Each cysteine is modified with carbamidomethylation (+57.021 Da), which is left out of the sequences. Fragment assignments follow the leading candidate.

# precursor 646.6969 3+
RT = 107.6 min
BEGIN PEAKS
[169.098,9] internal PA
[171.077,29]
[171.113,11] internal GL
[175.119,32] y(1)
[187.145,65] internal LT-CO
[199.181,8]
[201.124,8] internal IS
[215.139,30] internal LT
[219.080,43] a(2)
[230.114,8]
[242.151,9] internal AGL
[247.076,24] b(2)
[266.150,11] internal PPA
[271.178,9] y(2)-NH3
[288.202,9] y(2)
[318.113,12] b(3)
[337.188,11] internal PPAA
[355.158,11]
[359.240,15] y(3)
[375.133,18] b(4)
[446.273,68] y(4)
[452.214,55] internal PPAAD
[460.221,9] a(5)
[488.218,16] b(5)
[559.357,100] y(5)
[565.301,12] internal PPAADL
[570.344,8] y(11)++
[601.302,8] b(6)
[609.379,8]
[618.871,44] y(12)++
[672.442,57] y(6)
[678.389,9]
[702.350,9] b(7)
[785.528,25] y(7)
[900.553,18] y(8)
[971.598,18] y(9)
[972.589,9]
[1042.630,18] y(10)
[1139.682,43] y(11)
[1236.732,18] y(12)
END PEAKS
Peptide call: DMAGLLTPPAADLLISALR
Conf.: firm
PTMs: none
Elemental formula: C86H148N22O26S
Calculated mass: 1937.0656 Da
Mass error: +1.7 ppm
Matched intensity: 91%
Backbone bonds with an ion: 17 of 18
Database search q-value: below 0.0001
Organism: Toxoplasma gondii
Observed mass: 1937.069 Da
Order not fixed by the main ion series: D1-M2

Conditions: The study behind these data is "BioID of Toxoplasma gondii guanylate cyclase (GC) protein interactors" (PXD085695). organism=Toxoplasma gondii RH. Experimental condition: strain: RH; material: tachyzoites (purified from human foreskin fibroblasts); treatment: biotin 160 µM; time: 18 h; medium: D10 medium on human foreskin fibroblasts; extract: streptavidin pull-down of biotinylated proteins, on-bead trypsin digest. The protease here was trypsin. Data were collected on Q Exactive.